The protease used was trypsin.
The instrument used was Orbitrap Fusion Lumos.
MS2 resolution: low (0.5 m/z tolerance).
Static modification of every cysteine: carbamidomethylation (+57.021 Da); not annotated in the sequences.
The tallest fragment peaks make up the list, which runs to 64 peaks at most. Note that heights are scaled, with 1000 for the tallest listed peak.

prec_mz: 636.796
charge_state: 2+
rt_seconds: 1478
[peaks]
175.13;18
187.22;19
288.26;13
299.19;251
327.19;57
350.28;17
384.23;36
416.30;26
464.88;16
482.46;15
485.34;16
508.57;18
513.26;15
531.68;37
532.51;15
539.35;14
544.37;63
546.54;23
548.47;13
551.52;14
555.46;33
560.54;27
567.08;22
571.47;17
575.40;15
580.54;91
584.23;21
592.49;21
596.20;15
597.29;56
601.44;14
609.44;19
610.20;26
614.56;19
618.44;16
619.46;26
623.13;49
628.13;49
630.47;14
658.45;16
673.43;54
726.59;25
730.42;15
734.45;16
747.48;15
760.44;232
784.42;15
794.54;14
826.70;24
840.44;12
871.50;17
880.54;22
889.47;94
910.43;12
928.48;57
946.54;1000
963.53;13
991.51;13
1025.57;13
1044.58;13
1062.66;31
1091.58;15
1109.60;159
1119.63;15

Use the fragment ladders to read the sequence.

Charge 2+ and m/z 636.796 put the neutral mass of the precursor at 1271.577 Da.

y series (read from the C-terminus; start 19.018, water plus a proton):
y ion 416.30: +397.28 = a gap (residues unknown)
y ion 544.37: +128.07 = K/Q
y ion 673.43: +129.06 = E
y ion 760.44: +87.01 = S
y ion 889.47: +129.03 = E
y ion 946.54: +57.07 = G
y ion 1109.60: +163.06 = Y
The whole peptide (MH+) lies 162.98 above the last y ion, matching Y

The b-ion series, read from the N-terminus, with a start of 1.007 (one proton):
b2 327.19: +326.18 = maybe Y + Y
b3 384.23: +57.04 = G

Result: YYGESE(K/Q)[397.28], incomplete where a mass is shown.

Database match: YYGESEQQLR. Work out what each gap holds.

QLR accounts for the 397.28 gap (calc. 397.244).
Calculated mass 1271.578 Da; observed 1271.577 Da.

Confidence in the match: 99%
Peak labels: 299.19 -> a2, 327.19 -> b2, 384.23 -> b3, 416.30 -> y3, 544.37 -> y4, 555.46 -> y9++, 673.43 -> y5, 760.44 -> y6, 889.47 -> y7, 928.48 -> y8-H2O, 946.54 -> y8, 1109.60 -> y9